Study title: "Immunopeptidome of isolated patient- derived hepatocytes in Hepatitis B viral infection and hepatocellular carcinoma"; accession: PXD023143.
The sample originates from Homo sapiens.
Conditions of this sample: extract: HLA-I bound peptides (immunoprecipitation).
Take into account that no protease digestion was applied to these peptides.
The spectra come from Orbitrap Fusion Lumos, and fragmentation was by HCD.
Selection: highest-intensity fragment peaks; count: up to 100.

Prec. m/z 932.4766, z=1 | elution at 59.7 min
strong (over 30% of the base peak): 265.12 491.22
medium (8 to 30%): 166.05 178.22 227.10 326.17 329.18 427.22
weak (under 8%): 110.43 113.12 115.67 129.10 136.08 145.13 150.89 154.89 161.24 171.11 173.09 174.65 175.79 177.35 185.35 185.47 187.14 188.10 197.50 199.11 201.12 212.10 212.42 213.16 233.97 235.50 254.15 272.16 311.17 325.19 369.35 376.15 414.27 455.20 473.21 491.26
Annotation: y1 (166.05); y2 (265.12); y4 (491.22); b2 (173.09); b3 (272.16); b4 (329.18); y2-CH4SO (201.12); y3-H2O (376.15); y4-CH4SO (427.22); y4-H2O (473.21); b4-H2O (311.17); int AV (171.11); int PE-CO (199.11); int PE (227.10); int PEV (326.17)
Peptide call: TAVGIPEVM[Oxidation], 0.99
Elemental formula: C40H69N9O14S | Error: +0.9 ppm | Matched intensity: 75% | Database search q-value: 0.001 | Precursor neutral mass: 931.469 Da | Residues the ladder does not order: T1-A2, P6-E7